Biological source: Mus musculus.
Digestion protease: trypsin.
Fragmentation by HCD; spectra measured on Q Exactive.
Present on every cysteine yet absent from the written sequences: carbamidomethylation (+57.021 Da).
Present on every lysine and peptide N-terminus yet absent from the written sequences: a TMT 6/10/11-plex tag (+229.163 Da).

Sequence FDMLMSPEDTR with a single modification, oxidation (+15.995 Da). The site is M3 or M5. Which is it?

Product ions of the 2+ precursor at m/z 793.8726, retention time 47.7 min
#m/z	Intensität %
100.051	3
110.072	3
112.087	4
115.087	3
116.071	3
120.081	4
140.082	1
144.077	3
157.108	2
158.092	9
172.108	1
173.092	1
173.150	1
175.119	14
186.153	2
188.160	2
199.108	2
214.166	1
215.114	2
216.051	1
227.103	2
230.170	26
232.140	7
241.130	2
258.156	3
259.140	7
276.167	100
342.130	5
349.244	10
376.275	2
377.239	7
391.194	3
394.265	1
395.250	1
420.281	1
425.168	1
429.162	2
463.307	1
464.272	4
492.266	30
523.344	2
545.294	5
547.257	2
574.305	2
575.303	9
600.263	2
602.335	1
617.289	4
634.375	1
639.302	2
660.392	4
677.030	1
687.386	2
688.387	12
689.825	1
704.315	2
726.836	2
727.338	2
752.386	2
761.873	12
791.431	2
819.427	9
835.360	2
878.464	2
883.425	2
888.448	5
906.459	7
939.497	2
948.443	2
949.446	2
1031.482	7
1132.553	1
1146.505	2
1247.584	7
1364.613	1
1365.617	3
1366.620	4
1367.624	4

Placement on M3 fits b3 at 639.302, y7 at 835.360 and y8 at 948.443; placement on M5 does not. The position is M3, as in FDM[+15.9949]LMSPEDTR.

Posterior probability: 99%
Peak annotations:
* 112.087 = immonium R-NH3
* 120.081 = immonium F
* 157.108 = y1-H2O
* 158.092 = y1-NH3
* 175.119 = y1
* 199.108 = internal-PE-CO
* 227.103 = internal-PE
* 230.170 = cleaved tag
* 258.156 = y2-H2O
* 259.140 = y2-NH3
* 276.167 = y2
* 342.130 = internal-PED
* 349.244 = a1
* 377.239 = b1
* 391.194 = y3
* 429.162 = internal-SPED
* 464.272 = a2
* 492.266 = b2
* 575.303 = b3-CH4SO
* 600.263 = y5-NH3
* 617.289 = y5
* 639.302 = b3
* 688.387 = b4-CH4SO
* 704.315 = y6
* 752.386 = b4
* 761.873 = parent-CH4SO++
* 819.427 = b5-CH4SO
* 835.360 = y7
* 883.425 = b5
* 906.459 = b6-CH4SO
* 948.443 = y8
* 949.446 = y8 isotope
* 1031.482 = y9-CH4SO
* 1132.553 = b8-CH4SO
* 1146.505 = y10-CH4SO
* 1247.584 = b9-CH4SO